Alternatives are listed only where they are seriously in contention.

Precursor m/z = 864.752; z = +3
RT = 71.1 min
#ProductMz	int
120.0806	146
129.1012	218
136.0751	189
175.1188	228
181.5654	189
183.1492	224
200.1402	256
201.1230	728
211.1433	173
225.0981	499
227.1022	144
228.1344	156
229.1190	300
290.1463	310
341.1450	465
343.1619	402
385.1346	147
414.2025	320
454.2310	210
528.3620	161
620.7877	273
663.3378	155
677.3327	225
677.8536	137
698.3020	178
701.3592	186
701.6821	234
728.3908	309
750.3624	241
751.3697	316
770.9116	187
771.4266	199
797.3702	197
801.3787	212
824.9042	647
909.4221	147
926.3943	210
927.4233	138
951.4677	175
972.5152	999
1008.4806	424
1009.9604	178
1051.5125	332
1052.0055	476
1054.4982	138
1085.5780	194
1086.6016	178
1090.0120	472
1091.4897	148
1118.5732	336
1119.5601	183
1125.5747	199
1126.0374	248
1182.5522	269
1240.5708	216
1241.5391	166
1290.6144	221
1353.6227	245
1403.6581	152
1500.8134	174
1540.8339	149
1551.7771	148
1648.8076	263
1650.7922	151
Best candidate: DINAYNCEEPTEKLPFPIIDDR, 99%
Monoisotopic mass: 2591.2214 Da
Cleavages seen: 11 of 21
Protein match: Peroxiredoxin-6 (PRDX6, P30041)
Protein positions: 85-106
Measured neutral mass: 2591.234 Da
Order not shown by the fragments: D1-I2, C7-E9, P10-K13, P15-F16, P17-D20
Assignments: 120.0806 immonium F, 136.0751 immonium Y, 175.1188 y1+, 201.1230 a2+, 229.1190 b2+, 290.1463 y2+, 343.1619 b3+, 414.2025 b4+, 728.3908 y6+, 770.9116 y13++, 951.4677 y16++, 972.5152 y8+, 1008.4806 y17++, 1085.5780 y9+, 1090.0120 y18++, 1182.5522 y20++, 1540.8339 y13+

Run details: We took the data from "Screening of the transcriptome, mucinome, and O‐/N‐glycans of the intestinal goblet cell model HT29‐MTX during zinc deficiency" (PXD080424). Biological source: Homo sapiens. Cleaved with trypsin. Mass spectrometer Orbitrap Eclipse, fragmentation HCD.